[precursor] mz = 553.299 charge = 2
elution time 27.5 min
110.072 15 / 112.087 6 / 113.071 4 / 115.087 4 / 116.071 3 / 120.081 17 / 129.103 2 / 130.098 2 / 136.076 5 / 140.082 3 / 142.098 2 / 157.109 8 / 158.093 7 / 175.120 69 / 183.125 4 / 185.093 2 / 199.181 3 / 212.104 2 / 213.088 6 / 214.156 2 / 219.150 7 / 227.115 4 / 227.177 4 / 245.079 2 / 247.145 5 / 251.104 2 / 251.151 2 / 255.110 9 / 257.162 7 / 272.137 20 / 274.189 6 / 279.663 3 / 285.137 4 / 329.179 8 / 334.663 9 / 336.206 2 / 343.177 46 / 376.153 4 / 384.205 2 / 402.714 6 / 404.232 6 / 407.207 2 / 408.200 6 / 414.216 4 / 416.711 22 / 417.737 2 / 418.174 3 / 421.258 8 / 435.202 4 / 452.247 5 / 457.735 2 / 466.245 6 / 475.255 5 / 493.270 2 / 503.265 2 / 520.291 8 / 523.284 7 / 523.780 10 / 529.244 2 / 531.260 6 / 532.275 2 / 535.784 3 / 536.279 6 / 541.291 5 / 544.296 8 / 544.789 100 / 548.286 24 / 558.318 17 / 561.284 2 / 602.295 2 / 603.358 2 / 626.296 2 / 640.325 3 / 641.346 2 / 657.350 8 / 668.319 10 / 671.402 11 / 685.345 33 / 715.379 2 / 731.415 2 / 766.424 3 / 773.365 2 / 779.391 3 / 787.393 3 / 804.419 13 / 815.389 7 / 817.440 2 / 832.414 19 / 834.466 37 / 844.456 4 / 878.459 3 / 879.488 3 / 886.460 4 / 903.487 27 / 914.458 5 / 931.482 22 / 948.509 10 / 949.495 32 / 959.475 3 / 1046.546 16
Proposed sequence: RDYLHFVR, 99%
Mods: none; Formula: C51H76N16O12; Calculated monoisotopic mass: 1104.5829 Da; Share of listed intensity explained: 81%; Backbone bonds with an ion: 7 of 7; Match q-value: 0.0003; Precursor neutral mass: 1104.583 Da; Residues the ladder does not order: none
Matched peaks:
110.072 imm H
112.087 imm R-NH3
120.081 imm F
136.076 imm Y
157.109 y1-H2O
158.093 y1-NH3
175.120 y1
219.150 internal FV-CO
247.145 internal FV
251.151 internal LH
255.110 b2-NH3
257.162 y2-NH3
272.137 b2
274.189 y2
279.663 y4 2+
285.137 internal HF
334.663 b5-NH3 2+
336.206 y5 2+
343.177 b5 2+
384.205 internal HFV
404.232 y3-NH3
407.207 a3
408.200 b6-NH3 2+
414.216 internal YLH
416.711 b6 2+
417.737 y6 2+
418.174 b3-NH3
421.258 y3
435.202 b3
457.735 b7-NH3 2+
466.245 b7 2+
475.255 y7 2+
520.291 a4
529.244 internal DYLH
531.260 b4-NH3
541.291 y4-NH3
544.296 prec-H2O 2+
544.789 prec-NH3 2+
548.286 b4
558.318 y4
561.284 internal YLHF
657.350 a5
668.319 b5-NH3
671.402 y5
685.345 b5
804.419 a6
815.389 b6-NH3
817.440 y6-NH3
832.414 b6
834.466 y6
903.487 a7
914.458 b7-NH3
931.482 b7
949.495 y7

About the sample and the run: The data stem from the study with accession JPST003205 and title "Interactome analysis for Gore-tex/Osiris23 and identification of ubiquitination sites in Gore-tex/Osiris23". Species of origin: Drosophila melanogaster. Sample conditions: strain: Schneider 2 (S2) cells; material: cultured cells; medium: Sf-900II serum-free medium. Proteolytic enzyme: trypsin.